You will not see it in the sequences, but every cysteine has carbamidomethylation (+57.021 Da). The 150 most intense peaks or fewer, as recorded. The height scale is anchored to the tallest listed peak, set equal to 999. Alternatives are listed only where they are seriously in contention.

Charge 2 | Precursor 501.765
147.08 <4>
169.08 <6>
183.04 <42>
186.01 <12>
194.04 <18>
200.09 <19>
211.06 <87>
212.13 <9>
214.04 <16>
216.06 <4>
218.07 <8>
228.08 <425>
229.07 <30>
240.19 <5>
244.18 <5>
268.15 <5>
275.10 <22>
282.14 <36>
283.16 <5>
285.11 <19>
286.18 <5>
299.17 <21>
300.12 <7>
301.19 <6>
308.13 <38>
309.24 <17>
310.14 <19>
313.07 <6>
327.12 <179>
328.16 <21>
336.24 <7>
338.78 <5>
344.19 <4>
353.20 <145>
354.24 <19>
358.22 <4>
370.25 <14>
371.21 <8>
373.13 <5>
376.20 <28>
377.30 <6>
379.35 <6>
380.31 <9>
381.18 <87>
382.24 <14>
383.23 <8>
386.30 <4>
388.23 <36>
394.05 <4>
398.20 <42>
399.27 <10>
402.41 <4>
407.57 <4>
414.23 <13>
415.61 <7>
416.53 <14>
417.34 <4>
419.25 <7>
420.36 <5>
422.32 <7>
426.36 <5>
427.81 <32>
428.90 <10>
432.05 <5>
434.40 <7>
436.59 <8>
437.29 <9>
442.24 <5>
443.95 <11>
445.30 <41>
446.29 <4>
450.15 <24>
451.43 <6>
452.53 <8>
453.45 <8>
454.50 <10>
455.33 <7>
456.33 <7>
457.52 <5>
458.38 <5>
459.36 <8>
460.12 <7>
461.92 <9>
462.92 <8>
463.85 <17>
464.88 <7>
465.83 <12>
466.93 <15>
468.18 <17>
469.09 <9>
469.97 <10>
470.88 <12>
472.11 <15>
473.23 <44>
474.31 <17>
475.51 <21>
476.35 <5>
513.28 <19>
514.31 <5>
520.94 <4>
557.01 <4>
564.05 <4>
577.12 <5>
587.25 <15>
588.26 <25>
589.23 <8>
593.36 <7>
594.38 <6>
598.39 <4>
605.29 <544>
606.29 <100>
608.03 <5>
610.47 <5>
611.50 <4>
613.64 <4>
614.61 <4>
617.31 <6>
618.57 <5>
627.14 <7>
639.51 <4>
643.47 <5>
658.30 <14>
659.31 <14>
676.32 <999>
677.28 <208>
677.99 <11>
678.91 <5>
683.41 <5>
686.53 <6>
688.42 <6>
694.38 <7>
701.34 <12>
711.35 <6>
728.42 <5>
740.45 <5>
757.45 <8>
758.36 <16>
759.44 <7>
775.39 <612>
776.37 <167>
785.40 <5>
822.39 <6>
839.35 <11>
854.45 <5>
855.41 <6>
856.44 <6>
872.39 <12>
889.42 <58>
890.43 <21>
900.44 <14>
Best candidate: LNVADNTGAK
Assignment confidence: 0.99
Formula: C41H71N13O16
Theoretical neutral mass: 1001.5142 Da
Explained intensity: 74%
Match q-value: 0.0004
Residues whose order the peaks leave open: D5-N6, G8-K10
Fragment assignments:
| m/z | ion |
|---|---|
| 275.10 | y3 |
| 376.20 | y4 |
| 605.29 | y6 |
| 676.32 | y7 |
| 775.39 | y8 |
| 388.23 | y8^2 |
| 889.42 | y9 |
| 445.30 | y9^2 |
| 228.08 | b2 |
| 327.12 | b3 |
| 398.20 | b4 |
| 473.23 | y5-NH3 |
| 588.26 | y6-NH3 |
| 211.06 | b2-NH3 |
| 381.18 | b4-NH3 |
| 299.17 | a3 |
| 377.30 | y4 13C |
| 382.24 | b4-NH3 13C |
| 399.27 | b4 13C |
| 474.31 | y5-NH3 13C |
| 589.23 | y6-NH3 13C |
| 606.29 | y6 13C |
| 677.28 | y7 13C |
| 776.37 | y8 13C |
| 890.43 | y9 13C |

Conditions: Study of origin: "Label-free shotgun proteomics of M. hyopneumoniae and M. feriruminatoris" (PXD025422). Species listed for the study: Mesomycoplasma hyopneumoniae 232 and Mycoplasma feriruminatoris. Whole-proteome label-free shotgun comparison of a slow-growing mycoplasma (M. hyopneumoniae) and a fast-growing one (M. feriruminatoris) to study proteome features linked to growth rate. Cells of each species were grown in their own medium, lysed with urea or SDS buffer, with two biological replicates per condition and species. Sample details: strain: 232; material: cells; medium: Hayflick medium without glucose with 0.5% sodium pyruvate; time: 48 h growth. Protease: trypsin. Spectra were acquired by CID fragmentation; the instrument was LTQ Orbitrap Velos. Fragment m/z values are accurate only to about 0.5.